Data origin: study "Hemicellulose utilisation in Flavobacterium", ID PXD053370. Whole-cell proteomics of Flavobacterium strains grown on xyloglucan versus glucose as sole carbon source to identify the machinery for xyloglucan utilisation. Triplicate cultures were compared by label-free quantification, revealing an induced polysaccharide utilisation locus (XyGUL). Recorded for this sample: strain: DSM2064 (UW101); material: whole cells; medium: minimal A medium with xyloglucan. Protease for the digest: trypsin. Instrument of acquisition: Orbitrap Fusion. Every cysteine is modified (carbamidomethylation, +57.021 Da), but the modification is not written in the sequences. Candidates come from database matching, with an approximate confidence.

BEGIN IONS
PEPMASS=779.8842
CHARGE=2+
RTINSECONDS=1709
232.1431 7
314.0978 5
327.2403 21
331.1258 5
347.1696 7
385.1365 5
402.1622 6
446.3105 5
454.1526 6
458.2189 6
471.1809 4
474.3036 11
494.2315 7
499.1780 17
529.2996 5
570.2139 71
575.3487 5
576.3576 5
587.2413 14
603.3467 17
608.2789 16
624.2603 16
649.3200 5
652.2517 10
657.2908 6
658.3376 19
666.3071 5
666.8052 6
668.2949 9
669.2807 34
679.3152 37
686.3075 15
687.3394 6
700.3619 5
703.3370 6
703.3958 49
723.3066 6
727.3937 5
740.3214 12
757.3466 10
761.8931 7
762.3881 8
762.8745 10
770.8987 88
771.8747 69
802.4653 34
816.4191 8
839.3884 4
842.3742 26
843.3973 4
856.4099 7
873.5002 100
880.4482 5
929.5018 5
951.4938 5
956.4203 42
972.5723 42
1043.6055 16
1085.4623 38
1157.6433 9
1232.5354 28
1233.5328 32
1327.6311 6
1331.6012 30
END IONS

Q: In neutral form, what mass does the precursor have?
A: Take the m/z, subtract 1.00728, multiply what remains by 2, and you get 1557.754 Da.

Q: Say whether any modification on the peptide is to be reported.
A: None to report.

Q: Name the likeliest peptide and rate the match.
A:
1. KVVFENYANFDGR (prob. 0.99)

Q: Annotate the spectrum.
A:
232.1431	y2
347.1696	y3
494.2315	y4
608.2789	y5
679.3152	y6
842.3742	y7
956.4203	y8
1085.4623	y9
1232.5354	y10
1331.6012	y11
666.3071	y11^2
327.2403	b3
474.3036	b4
603.3467	b5
880.4482	b7
951.4938	b8
1327.6311	b11
657.2908	y11-H2O^2
700.3619	b6-NH3
446.3105	a4
666.8052	y11^2 13C
1233.5328	y10 13C